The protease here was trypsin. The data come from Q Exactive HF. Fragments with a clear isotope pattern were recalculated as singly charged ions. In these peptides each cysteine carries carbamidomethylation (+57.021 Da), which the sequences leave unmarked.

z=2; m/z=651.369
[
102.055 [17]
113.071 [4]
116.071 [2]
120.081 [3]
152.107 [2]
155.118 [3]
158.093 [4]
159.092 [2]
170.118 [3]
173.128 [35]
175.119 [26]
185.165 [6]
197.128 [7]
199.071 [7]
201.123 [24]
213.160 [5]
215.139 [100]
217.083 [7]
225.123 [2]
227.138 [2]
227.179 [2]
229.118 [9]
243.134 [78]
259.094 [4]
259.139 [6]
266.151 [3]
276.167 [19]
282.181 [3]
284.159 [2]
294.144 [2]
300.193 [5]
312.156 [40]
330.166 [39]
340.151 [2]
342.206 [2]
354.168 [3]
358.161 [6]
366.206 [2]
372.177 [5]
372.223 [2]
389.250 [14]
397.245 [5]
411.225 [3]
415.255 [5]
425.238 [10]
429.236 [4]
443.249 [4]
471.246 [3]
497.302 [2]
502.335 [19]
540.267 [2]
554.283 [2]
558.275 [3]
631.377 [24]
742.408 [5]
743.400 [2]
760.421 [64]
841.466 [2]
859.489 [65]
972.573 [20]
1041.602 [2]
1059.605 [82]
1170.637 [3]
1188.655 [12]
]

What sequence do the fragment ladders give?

The precursor at m/z 651.369, charge 2+, has a neutral mass of 1300.723 Da.

y ladder, read from the C-terminal end, beginning with water plus a proton (19.018):
y1 175.119: +156.101 = R
y2 276.167: +101.048 = T
y3 389.250: +113.083 = L/I
y4 502.335: +113.085 = L/I
y5 631.377: +129.042 = E
y6 760.421: +129.044 = E
y7 859.489: +99.068 = V
y8 972.573: +113.084 = L/I
y9 1059.605: +87.032 = S
y10 1188.655: +129.050 = E
Remainder from the last y ion to MH+: 113.08 = L/I

b series from the N-terminal end, starting value H+ (1.007):
b2 243.134: +242.127 = a gap consistent with E + L/I, or K + N
b3 330.166: +87.032 = S
b4 443.249: +113.083 = L/I

The assignment is LESLVEELITR, and calculation gives its mass as 1300.724 Da. The masses do not tell L from I, so that choice is not read from the ladders.

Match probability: 99%
Explained peaks: 102.06 = Imm-E | 158.09 = y1-NH3 | 173.13 = int(SL-CO) | 175.12 = y1 | 185.17 = int(LV-CO) | 199.07 = int(ES-H2O) | 201.12 = int(SL) | 213.16 = int(LV) | 215.14 = a2 | 217.08 = int(ES) | 225.12 = b2-H2O | 229.12 = int(VE) | 243.13 = b2 | 259.09 = int(EE) | 259.14 = y2-NH3 | 276.17 = y2 | 282.18 = int(SLV-H2O) | 300.19 = int(SLV) | 312.16 = b3-H2O | 330.17 = b3 | 340.15 = int(VEE-H2O) | 354.17 = int(EEL-H2O) | 358.16 = int(VEE) | 372.18 = int(EEL) | 372.22 = y3-NH3 | 389.25 = y3 | 415.26 = a4 | 425.24 = b4-H2O | 429.24 = int(ESLV) | 443.25 = b4 | 471.25 = int(LVEE) | 502.34 = y4 | 631.38 = y5 | 742.41 = y6-H2O | 743.40 = y6-NH3 | 760.42 = y6 | 859.49 = y7 | 972.57 = y8 | 1041.60 = y9-H2O | 1059.61 = y9 | 1170.64 = y10-H2O | 1188.66 = y10